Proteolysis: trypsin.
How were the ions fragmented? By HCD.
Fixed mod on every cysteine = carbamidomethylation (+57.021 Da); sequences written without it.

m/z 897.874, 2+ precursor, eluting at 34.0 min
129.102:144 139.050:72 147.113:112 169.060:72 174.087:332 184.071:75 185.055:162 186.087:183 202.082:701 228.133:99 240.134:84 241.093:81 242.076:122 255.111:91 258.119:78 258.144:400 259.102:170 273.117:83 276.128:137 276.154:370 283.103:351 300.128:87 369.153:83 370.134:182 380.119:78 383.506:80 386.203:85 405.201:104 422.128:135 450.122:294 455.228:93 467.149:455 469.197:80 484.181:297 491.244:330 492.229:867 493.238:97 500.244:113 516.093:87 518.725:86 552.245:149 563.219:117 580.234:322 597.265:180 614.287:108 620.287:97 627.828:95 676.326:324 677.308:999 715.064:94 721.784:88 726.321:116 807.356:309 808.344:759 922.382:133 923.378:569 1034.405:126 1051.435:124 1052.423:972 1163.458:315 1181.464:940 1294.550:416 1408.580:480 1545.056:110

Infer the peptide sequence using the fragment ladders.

Precursor m/z = 897.874, charge = 2+, neutral mass = 1793.733 Da.

We read the y series from the C-terminus, starting from water plus a proton (19.018):
y1 147.113: +128.095 = K
y2 276.154: +129.041 = possibly E
y3 405.201: +129.047 = E
y4 492.229: +87.028 = S
y5 620.287: +128.058 = Q
y6 677.308: +57.021 = G
y7 808.344: +131.036 = M
y8 923.378: +115.034 = D
y9 1052.423: +129.045 = E
y10 1181.464: +129.041 = E
y11 1294.550: +113.086 = L/I
y12 1408.580: +114.030 = N
End of the y ladder to MH+: 386.16 = residues not identified by this step

b series, N-terminal end first, starting from the mass of a proton (1.007):
b2 202.082: +201.075 = possibly N + S
b3 259.102: +57.020 = G
b? 614.287: +355.185 = residues not identified by this step

The complement of y 1408.580 lies 128.07 from b 259.102: Q

Combined: (201.075 Da)GQNLEEDMGQSE(129.041 Da)K. These steps give only the mass of each gap. Each L may be isoleucine.

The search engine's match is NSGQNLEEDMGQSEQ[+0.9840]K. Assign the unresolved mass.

201.075 = NS (calculated 201.075)
129.041 = Q[+0.9840] (calculated 129.043)
The peptide's calculated mass is 1793.737 Da.

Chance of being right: 0.95
Fragment annotation: 677.308 y6, 1052.423 y9, 1181.464 y10, 492.229 y4, 808.344 y7, 202.082 b2, 923.378 y8, 1408.580 y12, 1294.550 y11, 258.144 y2-H2O, 276.154 y2, 174.087 a2, 1163.458 y10-H2O, 484.181 b5-NH3, 186.087 internal GQ, 370.134 b4-NH3, 597.265 b6-NH3, 259.102 b3, 185.055 b2-NH3, 129.102 y1-H2O, 1034.405 y9-H2O, 242.076 b3-NH3, 147.113 y1, 614.287 b6, 405.201 y3, 228.133 internal NL, 620.287 y5, 300.128 internal GQN, 369.153 b4-H2O, 273.117 internal SGQ, 241.093 b3-H2O, 184.071 b2-H2O